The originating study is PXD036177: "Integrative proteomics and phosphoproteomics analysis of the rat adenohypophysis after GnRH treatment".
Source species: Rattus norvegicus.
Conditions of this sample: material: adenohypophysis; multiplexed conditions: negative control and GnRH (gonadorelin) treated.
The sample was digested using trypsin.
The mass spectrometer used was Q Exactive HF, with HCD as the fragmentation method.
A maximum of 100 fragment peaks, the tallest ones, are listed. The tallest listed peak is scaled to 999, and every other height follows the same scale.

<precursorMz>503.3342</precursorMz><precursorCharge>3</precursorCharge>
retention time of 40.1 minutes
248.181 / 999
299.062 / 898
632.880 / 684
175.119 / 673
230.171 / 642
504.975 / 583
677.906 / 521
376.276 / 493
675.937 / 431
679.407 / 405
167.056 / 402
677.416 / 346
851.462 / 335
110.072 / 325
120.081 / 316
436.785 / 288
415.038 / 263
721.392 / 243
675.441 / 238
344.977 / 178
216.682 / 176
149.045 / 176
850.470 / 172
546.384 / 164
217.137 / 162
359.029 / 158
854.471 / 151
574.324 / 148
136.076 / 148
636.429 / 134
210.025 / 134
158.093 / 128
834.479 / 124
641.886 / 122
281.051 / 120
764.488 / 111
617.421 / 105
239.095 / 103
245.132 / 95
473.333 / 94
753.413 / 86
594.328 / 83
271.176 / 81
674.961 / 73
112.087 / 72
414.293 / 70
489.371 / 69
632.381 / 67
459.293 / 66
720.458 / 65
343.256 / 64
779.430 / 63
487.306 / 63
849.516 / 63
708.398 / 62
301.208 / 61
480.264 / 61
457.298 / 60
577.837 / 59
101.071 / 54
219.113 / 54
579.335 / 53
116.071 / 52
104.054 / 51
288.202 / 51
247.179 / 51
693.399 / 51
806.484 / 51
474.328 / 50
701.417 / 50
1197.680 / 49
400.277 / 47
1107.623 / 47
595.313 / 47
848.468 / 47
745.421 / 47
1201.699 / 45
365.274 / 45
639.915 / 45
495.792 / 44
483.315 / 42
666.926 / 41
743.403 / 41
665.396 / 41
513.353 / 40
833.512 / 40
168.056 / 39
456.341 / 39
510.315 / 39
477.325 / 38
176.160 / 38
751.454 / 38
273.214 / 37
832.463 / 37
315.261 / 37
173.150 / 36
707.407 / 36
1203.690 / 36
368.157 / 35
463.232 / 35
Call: (tmt)-K(tmt)GIDFLK(tmt)
Confidence: fairly confident, 90%
Next best: none in contention
PTMs: a TMT 6/10/11-plex tag on the N-terminus, a TMT 6/10/11-plex tag on K1 and a TMT 6/10/11-plex tag on K7; Explained intensity: 13%; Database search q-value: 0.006; Measured neutral mass: 1506.981 Da; Order not shown by the fragments: K1-I3
Explained peaks: 120.081 imm(F), 230.171 tag ion, 376.276 y1, 436.785 b4 2+, 510.315 b5 2+, 636.429 y3, 751.454 y4